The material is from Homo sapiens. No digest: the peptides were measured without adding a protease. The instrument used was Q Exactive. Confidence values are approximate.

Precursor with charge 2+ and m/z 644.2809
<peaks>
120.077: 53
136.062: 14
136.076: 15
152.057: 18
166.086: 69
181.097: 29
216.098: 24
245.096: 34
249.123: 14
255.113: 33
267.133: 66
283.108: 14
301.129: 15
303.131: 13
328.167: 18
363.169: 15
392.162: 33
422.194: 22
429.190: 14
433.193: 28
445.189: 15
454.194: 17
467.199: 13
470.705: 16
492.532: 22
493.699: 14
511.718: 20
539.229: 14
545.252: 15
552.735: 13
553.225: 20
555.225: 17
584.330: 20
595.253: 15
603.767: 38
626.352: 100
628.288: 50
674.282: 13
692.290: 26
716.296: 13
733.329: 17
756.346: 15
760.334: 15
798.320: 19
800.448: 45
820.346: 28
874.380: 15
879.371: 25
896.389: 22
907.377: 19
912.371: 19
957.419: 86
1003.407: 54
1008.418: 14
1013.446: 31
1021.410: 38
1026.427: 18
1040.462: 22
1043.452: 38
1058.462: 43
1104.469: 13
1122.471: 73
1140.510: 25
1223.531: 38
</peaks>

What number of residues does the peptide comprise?
A total of 10 residues.

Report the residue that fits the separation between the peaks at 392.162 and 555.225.
Gap 163.063: tyrosine (Y), residue mass 163.063.

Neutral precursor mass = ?
1286.547 Da, calculated as (m/z − 1.00728) × 2.

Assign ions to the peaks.
957.419 b8-CH4SO, 1122.471 b9, 166.086 y1, 267.133 y2, 1003.407 b8-H2O, 628.288 b5-CH4SO, 1021.410 b8, 1043.452 y8, 245.096 b2, 392.162 b3, 181.097 b2-CH4SO, 820.346 b6, 692.290 b5, 1140.510 y9, 879.371 y7-NH3, 216.098 internal-QS, 896.389 y7, 553.225 b9-NH3²⁺, 907.377 b7, 1026.427 y8-NH3, 328.167 b3-CH4SO, 733.329 y6, 555.225 b4, 454.194 b7²⁺, 363.169 y3-H2O, 301.129 internal-YH, 445.189 b7-H2O²⁺, 545.252 internal-PFYH, 136.076 imm(Y), 756.346 b6-CH4SO, 429.190 internal-YHQ, 249.123 y2-H2O, 674.282 b5-H2O, 552.735 b9-H2O²⁺, 467.199 internal-HQSN, 303.131 internal-SNT, 1104.469 b9-H2O, 716.296 y6-NH3

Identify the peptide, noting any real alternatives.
{"M(ox)PFYHQSNTF": "99%"}

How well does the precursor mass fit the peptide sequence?
Compared with the calculated m/z (644.2768), the error amounts to +6.4 ppm.

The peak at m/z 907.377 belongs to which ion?
mz=907.377; ion=b7; description=the first 7 residues (MPFYHQS), charge 1+